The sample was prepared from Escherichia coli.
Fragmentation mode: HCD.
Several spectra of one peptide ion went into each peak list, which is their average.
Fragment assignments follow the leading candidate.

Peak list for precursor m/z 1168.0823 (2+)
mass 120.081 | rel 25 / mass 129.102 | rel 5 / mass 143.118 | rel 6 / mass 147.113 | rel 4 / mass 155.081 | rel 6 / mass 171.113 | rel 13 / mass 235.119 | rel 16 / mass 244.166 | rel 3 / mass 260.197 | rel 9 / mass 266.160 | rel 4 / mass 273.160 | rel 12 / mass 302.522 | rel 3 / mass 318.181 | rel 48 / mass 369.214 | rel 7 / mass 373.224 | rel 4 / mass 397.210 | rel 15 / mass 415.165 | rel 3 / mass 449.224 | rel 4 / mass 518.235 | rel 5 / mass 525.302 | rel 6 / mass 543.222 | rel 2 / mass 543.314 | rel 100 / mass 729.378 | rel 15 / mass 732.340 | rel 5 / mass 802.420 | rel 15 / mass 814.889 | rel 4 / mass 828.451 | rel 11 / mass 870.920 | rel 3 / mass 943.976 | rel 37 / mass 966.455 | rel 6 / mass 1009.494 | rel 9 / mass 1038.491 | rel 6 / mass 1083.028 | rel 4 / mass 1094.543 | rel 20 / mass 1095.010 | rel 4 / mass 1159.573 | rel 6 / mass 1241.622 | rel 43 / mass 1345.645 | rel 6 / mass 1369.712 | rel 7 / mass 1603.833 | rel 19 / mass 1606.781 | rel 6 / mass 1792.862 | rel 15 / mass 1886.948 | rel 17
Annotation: 543.314 y(5), 318.181 b(3), 1241.622 y(12), 943.976 y(18) 2+, 120.081 immonium F, 1094.543 b(10), 1603.833 y(15), 1886.948 y(18), 235.119 internal PH, 1792.862 b(17), 802.420 y(15) 2+, 729.378 y(7), 397.210 internal PGEI, 171.113 b(2), 828.451 y(8), 260.197 y(2), 1009.494 y(19) 2+, 1369.712 y(13), 966.455 b(9), 143.118 a(2), 1606.781 b(15), 1159.573 precursor-NH3 2+, 155.081 internal PG, 525.302 y(5)-H2O, 1038.491 b(20) 2+, 732.340 b(7), 129.102 y(1)-H2O, 518.235 internal PGEPH, 449.224 b(4), 147.113 y(1), 266.160 internal HK, 1083.028 y(20) 2+, 415.165 internal MPGE
Putative peptide: AVFMPGEPHKPGC(cam)VVGEPGEIK (confidence 99%)
Modifications: carbamidomethylation on C13 | Theoretical neutral mass: 2334.1501 Da | Matched intensity: 91% | Cleavages seen: 11 of 21